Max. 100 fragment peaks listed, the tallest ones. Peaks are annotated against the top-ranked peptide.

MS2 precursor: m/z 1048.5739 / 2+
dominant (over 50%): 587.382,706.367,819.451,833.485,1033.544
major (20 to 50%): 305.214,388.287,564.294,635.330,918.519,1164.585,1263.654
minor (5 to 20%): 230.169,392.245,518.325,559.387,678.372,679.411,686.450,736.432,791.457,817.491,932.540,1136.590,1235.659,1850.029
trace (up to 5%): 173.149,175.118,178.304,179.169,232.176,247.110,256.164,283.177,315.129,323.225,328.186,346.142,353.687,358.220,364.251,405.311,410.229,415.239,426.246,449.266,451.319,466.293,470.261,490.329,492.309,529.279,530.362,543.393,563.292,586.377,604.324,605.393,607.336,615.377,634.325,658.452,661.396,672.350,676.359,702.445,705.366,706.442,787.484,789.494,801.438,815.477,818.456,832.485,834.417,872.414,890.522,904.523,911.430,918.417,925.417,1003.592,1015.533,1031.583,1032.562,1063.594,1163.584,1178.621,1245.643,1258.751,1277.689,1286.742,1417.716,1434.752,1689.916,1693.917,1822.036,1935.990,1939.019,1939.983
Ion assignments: y2 247.110 | y3 679.411 | y4 736.432 | y5 833.485 | y7 1063.594 | y8 1178.621 | y9 1277.689 | b1 392.245 | b2 449.266 | b3 564.294 | b4 635.330 | b5 706.367 | b6 819.451 | b7 918.519 | b8 1033.544 | b9 1164.585 | b10 1263.654 | b12 1417.716 | b13 1850.029 | y3-H2O 661.396 | b6-H2O 801.438 | b8-H2O 1015.533 | b10-H2O 1245.643 | a1 364.251 | a4 607.336 | a5 678.372 | a6 791.457 | a7 890.522 | a9 1136.590 | a10 1235.659 | a13 1822.036 | internal AAI 256.164 | internal GDAA 315.129 | internal IVD 328.186 | internal VDM 346.142 | internal GK[+304.2071] 490.329 | internal K[+304.2071]P 530.362 | internal PGK[+304.2071] 587.382 | internal VPGK[+304.2071] 686.450 | intact tag 305.214
Sequence: [+304.2071]-SGDAAIVDMVPGK[+304.2071]PM
Confidence: 99%
Theoretical neutral mass: 2095.1303 Da | Bonds covered: 13 of 14 | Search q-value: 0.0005 | Taxon: Mus musculus | Neutral mass: 2095.133 Da | Stretches of unproven order: P14-M15

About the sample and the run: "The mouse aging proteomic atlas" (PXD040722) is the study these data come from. Species: Mus musculus. Recorded for this sample: strain: C57BL/6J; genotype: wild type; mixed in run: ages 6, 15, 24 and 30 months. Digestion: trypsin. The mass spectrometer was Orbitrap Fusion Lumos.